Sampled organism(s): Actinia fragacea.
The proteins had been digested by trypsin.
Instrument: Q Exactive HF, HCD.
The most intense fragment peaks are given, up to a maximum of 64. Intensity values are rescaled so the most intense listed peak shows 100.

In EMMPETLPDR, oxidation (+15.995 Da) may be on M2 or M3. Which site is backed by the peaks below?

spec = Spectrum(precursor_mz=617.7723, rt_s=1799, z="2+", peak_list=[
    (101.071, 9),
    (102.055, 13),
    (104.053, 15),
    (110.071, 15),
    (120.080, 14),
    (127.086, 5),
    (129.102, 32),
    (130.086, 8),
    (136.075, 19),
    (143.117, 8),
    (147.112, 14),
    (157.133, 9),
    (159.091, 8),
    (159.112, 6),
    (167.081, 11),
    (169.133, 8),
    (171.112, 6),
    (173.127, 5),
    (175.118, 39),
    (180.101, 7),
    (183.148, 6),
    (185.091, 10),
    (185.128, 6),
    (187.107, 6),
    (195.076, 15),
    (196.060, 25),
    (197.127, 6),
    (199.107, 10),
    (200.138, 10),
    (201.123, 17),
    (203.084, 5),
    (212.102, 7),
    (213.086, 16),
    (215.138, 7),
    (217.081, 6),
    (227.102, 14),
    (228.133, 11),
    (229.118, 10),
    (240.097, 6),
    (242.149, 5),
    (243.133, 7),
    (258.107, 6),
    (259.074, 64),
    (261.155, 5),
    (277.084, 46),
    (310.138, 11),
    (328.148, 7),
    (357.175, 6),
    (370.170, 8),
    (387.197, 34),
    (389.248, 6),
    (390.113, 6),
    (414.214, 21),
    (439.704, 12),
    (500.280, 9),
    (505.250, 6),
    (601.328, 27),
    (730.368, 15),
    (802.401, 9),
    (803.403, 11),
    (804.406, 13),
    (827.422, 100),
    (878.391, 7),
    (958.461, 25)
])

The ion evidence from b2 at 277.084 and y8 at 958.461 matches a modified M2 and not a modification on M3. The modification lies on M2, hence EM(+15.99)MPETLPDR.

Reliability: very high
Fragment matches:
y1 175.118
y3 387.197
y4 500.280
y5 601.328
y6 730.368
y7 827.422
y7 2+ 414.214
y8 958.461
b2 277.084
y3-NH3 370.170
y6-NH3 2+ 357.175
b2-CH4SO 213.086
b2-H2O 259.074
b3-H2O 390.113
a1 102.055
int TL-H2O 197.127
int PE-CO 199.107
int TL 215.138
int PE 227.102
int PET-H2O 310.138
int PET 328.148
Imm-M 104.053